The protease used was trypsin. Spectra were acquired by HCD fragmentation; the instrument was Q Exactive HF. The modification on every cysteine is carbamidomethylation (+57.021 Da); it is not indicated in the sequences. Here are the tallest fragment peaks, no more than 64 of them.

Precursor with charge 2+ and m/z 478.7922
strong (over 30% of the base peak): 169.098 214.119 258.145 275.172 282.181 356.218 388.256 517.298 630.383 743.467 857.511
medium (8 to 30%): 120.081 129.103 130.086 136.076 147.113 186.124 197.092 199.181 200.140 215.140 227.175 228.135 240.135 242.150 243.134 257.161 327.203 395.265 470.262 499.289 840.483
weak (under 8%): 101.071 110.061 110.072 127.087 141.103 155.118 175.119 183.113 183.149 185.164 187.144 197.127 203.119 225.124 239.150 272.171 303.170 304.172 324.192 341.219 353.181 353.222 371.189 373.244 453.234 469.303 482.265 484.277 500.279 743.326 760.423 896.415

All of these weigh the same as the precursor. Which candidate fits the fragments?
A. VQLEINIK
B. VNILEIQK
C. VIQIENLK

B, namely VNILEIQK. Per candidate, the matched b and y ions number 5 for A, 9 for B and 3 for C.

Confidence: 99%
Ions assigned: imm(Q) 101.071 | y1-H2O 129.103 | y1-NH3 130.086 | y1 147.113 | a2 186.124 | b2-NH3 197.092 | int IL-CO 199.181 | int NI-CO 200.140 | b2 214.119 | int LE-CO 215.140 | int LE-H2O 225.124 | int IL 227.175 | int NI 228.135 | int IQ 242.150 | int LE 243.134 | y2-H2O 257.161 | y2-NH3 258.145 | y2 275.172 | b3 327.203 | int NIL 341.219 | int ILE 356.218 | y3 388.256 | int ILEI 469.303 | int NILE 470.262 | int LEIQ 484.277 | y4-H2O 499.289 | y4 517.298 | y5 630.383 | y6 743.467 | y7-NH3 840.483 | y7 857.511